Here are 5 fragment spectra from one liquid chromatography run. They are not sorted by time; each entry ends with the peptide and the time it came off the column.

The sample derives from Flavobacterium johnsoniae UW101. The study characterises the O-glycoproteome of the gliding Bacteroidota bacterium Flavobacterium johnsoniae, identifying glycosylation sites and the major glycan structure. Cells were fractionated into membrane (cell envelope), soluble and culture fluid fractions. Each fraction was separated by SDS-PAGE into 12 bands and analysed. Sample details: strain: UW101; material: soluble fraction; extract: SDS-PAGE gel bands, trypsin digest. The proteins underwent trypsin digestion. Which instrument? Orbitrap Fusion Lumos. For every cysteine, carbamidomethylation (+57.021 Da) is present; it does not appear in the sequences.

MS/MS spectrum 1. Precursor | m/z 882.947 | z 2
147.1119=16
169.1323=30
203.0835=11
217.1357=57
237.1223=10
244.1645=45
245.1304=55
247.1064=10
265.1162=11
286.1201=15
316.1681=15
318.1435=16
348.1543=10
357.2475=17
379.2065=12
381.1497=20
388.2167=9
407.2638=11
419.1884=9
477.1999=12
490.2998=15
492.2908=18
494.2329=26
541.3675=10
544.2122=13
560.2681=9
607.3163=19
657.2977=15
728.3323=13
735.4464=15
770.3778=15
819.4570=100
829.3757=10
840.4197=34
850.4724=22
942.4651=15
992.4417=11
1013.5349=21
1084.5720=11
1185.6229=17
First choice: IMATYTAYN(+0.98)GHAILPK, 0.99
Explained peaks: {"147.1119": "y(1)", "244.1645": "y(2)", "357.2475": "y(3)", "541.3675": "y(5)", "735.4464": "y(7)", "850.4724": "y(8)", "1013.5349": "y(9)", "1084.5720": "y(10)", "1185.6229": "y(11)", "245.1304": "b(2)", "316.1681": "b(3)", "217.1357": "a(2)", "379.2065": "int(GHAI)", "381.1497": "int(N(+0.98)GHA)"}
RT: 32.6 min

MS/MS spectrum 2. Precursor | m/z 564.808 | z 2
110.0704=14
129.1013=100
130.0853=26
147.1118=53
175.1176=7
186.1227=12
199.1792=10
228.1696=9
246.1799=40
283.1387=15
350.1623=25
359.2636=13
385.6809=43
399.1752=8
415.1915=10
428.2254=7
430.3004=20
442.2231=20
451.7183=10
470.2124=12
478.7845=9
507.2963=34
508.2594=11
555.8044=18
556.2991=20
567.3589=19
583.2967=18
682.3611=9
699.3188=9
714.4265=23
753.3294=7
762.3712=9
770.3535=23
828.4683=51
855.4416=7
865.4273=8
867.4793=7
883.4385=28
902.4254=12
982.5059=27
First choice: N(+0.98)GKNFHAIVK, 0.99
Explained peaks: {"147.1118": "y(1)", "246.1799": "y(2)", "359.2636": "y(3)", "430.3004": "y(4)", "567.3589": "y(5)", "714.4265": "y(6)", "828.4683": "y(7)", "478.7845": "y(8)^2", "507.2963": "y(9)^2", "415.1915": "b(4)", "699.3188": "b(6)", "350.1623": "b(6)^2", "770.3535": "b(7)", "385.6809": "b(7)^2", "883.4385": "b(8)", "442.2231": "b(8)^2", "982.5059": "b(9)", "129.1013": "y(1)-H2O", "130.0853": "y(1)-NH3", "228.1696": "y(2)-H2O", "283.1387": "b(3)-H2O", "753.3294": "b(7)-NH3", "865.4273": "b(8)-H2O", "855.4416": "a(8)", "555.8044": "precursor-H2O^2", "556.2991": "precursor-NH3^2", "186.1227": "int(GK)", "399.1752": "int(NFH)", "470.2124": "int(NFHA)", "110.0704": "Imm-H"}
RT: 21.1 min

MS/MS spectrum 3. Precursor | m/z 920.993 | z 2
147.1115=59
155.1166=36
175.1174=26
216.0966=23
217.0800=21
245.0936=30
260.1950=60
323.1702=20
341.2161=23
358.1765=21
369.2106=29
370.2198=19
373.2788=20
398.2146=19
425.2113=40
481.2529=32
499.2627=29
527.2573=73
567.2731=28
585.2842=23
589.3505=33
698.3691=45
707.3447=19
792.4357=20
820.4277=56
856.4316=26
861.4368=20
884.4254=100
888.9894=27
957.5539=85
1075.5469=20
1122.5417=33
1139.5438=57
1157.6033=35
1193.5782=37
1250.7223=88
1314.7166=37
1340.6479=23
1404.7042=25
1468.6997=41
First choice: (+26.02)-KGWEPM(+15.99)LPTGISEIIK, 0.85; alternatively other, 0.15
Explained peaks: {"147.1115": "y(1)", "260.1950": "y(2)", "373.2788": "y(3)", "589.3505": "y(5)", "957.5539": "y(9)", "1314.7166": "y(12)", "155.1166": "b(1)", "398.2146": "b(3)", "527.2573": "b(4)", "884.4254": "b(7)", "1139.5438": "b(10)", "1468.6997": "b(13)", "1250.7223": "y(12)-CH4SO", "707.3447": "b(6)-CH4SO", "820.4277": "b(7)-CH4SO", "1075.5469": "b(10)-CH4SO", "1404.7042": "b(13)-CH4SO", "370.2198": "a(3)", "499.2627": "a(4)", "856.4316": "a(7)", "888.9894": "precursor-CH4SO^2", "217.0800": "int(SE)", "245.0936": "int(PM(+15.99))", "358.1765": "int(PM(+15.99)L)", "369.2106": "int(LPTG)", "585.2842": "int(PTGISE)"}
RT: 41.0 min

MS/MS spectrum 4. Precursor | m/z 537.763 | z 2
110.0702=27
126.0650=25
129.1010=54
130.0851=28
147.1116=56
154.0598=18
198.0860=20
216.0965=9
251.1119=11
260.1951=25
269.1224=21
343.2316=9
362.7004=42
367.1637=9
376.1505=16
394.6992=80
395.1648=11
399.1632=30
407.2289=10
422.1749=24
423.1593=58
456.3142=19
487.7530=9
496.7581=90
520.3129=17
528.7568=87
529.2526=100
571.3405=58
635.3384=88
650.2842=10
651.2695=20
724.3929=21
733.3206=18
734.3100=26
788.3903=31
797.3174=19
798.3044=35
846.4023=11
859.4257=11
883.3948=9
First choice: QSAH(+15.99)DLM(+15.99)IK, 0.90
Explained peaks: {"147.1116": "y(1)", "260.1951": "y(2)", "407.2289": "y(3)", "520.3129": "y(4)", "635.3384": "y(5)", "788.3903": "y(6)", "394.6992": "y(6)^2", "859.4257": "y(7)", "216.0965": "b(2)", "129.1010": "y(1)-H2O", "130.0851": "y(1)-NH3", "343.2316": "y(3)-CH4SO", "456.3142": "y(4)-CH4SO", "571.3405": "y(5)-CH4SO", "724.3929": "y(6)-CH4SO", "362.7004": "y(6)-CH4SO^2", "198.0860": "b(2)-H2O", "269.1224": "b(3)-H2O", "422.1749": "b(4)-H2O", "423.1593": "b(4)-NH3", "650.2842": "b(6)-H2O", "651.2695": "b(6)-NH3", "797.3174": "b(7)-H2O", "798.3044": "b(7)-NH3", "399.1632": "b(7)-H2O^2", "528.7568": "precursor-H2O^2", "529.2526": "precursor-NH3^2", "376.1505": "int(DLM(+15.99))", "110.0702": "Imm-H"}
RT: 23.1 min

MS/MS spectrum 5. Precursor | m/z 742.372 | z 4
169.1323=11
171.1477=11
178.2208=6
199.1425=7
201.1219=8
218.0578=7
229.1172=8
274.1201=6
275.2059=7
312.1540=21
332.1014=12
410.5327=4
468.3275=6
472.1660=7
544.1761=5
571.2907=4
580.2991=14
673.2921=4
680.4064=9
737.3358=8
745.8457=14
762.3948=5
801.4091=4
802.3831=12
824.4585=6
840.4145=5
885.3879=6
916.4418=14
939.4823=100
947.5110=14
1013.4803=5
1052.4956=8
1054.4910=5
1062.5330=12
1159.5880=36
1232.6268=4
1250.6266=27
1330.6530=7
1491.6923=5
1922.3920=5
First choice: VVIRPDSGDPVDIICGNPN(+0.98)GKTEQEKK, 0.99
Explained peaks: {"275.2059": "y(2)", "762.3948": "y(6)", "947.5110": "y(8)", "1062.5330": "y(9)", "1159.5880": "y(10)", "580.2991": "y(10)^2", "1330.6530": "y(12)", "745.8457": "y(13)^2", "802.3831": "y(14)^2", "916.4418": "y(16)^2", "199.1425": "b(2)", "468.3275": "b(4)", "680.4064": "b(6)", "824.4585": "b(8)", "939.4823": "b(9)", "1250.6266": "b(12)", "571.2907": "y(10)-H2O^2", "737.3358": "y(13)-NH3^2", "1232.6268": "b(12)-H2O", "171.1477": "a(2)", "201.1219": "int(DI-CO)", "218.0578": "int(CG)", "229.1172": "int(DI)", "274.1201": "int(IC)", "312.1540": "int(DPV)", "332.1014": "int(CGN)", "472.1660": "int(PDSGD)"}
RT: 29.3 min